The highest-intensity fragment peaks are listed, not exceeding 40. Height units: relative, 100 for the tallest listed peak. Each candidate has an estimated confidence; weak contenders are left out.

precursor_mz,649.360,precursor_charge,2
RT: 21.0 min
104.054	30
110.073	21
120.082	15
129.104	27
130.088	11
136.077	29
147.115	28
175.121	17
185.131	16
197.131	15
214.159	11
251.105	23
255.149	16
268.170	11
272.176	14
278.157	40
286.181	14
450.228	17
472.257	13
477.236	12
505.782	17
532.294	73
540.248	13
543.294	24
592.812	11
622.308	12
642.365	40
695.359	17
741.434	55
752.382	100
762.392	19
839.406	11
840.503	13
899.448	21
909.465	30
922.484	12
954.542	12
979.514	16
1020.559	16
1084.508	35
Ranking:
- IATLHAQVADMK | very high
Molecular formula: C56H96N16O17S; Monoisotopic mass: 1296.6860 Da; Backbone bonds with an ion: 7 of 11; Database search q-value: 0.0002; Species: Homo sapiens; Order taken from the database: A6-D10
Assignments: M immonium at 104.054, H immonium at 110.073, y1-H2O at 129.104, y1-NH3 at 130.088, y1 at 147.115, b2 at 185.131, b3-H2O at 268.170, y2 at 278.157, b3 at 286.181, y8++ at 450.228, y11++ at 592.812, y7 at 762.392, y8 at 899.448, b10 at 1020.559

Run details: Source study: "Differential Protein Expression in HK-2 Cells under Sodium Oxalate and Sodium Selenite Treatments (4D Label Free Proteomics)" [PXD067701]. The sample derives from Homo sapiens. Experimental condition: strain: HK-2; material: cells. The protease here was trypsin. Instrument: Q Exactive, HCD.